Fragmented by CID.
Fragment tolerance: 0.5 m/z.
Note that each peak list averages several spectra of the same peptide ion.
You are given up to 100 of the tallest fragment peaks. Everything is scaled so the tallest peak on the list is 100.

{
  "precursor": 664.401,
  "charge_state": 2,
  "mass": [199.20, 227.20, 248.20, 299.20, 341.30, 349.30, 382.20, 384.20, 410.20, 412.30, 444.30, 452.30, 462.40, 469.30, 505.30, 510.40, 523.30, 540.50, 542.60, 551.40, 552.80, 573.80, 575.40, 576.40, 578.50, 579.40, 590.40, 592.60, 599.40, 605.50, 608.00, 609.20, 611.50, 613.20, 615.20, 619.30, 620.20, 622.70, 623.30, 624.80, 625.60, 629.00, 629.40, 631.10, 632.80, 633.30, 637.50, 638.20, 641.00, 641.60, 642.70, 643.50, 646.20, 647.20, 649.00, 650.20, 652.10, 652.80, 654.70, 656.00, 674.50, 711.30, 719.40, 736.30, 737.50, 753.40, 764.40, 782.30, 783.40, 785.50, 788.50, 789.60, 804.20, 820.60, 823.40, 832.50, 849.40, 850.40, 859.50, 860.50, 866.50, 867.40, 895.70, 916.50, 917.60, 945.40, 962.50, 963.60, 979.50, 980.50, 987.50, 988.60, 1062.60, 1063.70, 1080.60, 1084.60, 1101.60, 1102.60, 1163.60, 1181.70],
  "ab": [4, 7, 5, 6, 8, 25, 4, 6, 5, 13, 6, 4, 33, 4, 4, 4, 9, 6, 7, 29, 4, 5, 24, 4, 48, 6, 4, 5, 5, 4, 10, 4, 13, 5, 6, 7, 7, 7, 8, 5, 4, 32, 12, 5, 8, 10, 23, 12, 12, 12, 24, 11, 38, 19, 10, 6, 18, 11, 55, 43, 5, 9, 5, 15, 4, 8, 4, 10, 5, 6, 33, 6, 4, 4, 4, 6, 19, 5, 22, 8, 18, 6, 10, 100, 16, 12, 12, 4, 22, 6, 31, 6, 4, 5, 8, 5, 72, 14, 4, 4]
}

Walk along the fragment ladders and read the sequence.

The precursor ion (m/z 664.401, charge 2+) has a neutral mass of 1326.787 Da.

The y ladder begins at 19.018 (water plus a proton) and is read from the C-terminus:
y2 248.20: +229.18 = a gap that fits D + N, or K/Q + T (order open)
y3 349.30: +101.10 = T
y4 462.40: +113.10 = L/I
y5 575.40: +113.00 = L/I
y6 674.50: +99.10 = V
y7 788.50: +114.00 = N
y8 859.50: +71.00 = A
y9 916.50: +57.00 = G
y10 987.50: +71.00 = A
y11 1101.60: +114.10 = N
The whole peptide (MH+) lies 226.19 above the last y ion, matching a gap that fits E + P, or L/I + L/I (order open)

Take a proton (1.007) as the start and read the b series from the N-terminus:
b2 227.20: +226.19 = a gap that fits E + P, or L/I + L/I (order open)
b3 341.30: +114.10 = N
b4 412.30: +71.00 = A
b5 469.30: +57.00 = G
b? 753.40: +284.10 = a gap that fits F + H, or H + M(+15.99), or K/Q + R (order open)
b? 866.50: +113.10 = L/I
b? 979.50: +113.00 = L/I
b? 1080.60: +101.10 = T
b? 1181.70: +101.10 = T
End of the b ladder to MH+ - H2O: 128.08 = K/Q

Putting the steps together: {226.19}NAGANVLLTT(K/Q). This is not a full sequence. Any L could be I.

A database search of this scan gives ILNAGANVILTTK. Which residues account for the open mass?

The gap of 226.19 is IL, calculated 226.168.
Peptide mass: 1326.787 Da (calculated).

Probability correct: 99%
Fragment matches: y9 at 916.50; y11 at 1101.60; y4 at 462.40; y7 at 788.50; y10 at 987.50; y11++ at 551.40; y3 at 349.30; y5 at 575.40; y8 at 859.50; b10 at 979.50; b9-NH3 at 849.40; b9 at 866.50; y9 isotope at 917.60; b8-NH3 at 736.30; y11 isotope at 1102.60; b4 at 412.30; b10-NH3 at 962.50; y12++ at 608.00; b6-NH3 at 523.30; b8 at 753.40; y8 isotope at 860.50; b3 at 341.30; b11 at 1080.60; b2 at 227.20; y4-H2O at 444.30; y7 isotope at 789.60; b10 isotope at 980.50; y10 isotope at 988.60; a4 at 384.20; b9 isotope at 867.40; y2 at 248.20; b9-NH3 isotope at 850.40; y11-NH3 at 1084.60; y6 at 674.50; b11-NH3 at 1063.70; b5 at 469.30; b12 at 1181.70; a2 at 199.20; y5 isotope at 576.40; b12-H2O at 1163.60; b10-NH3 isotope at 963.60; b5-NH3 at 452.30; b11-H2O at 1062.60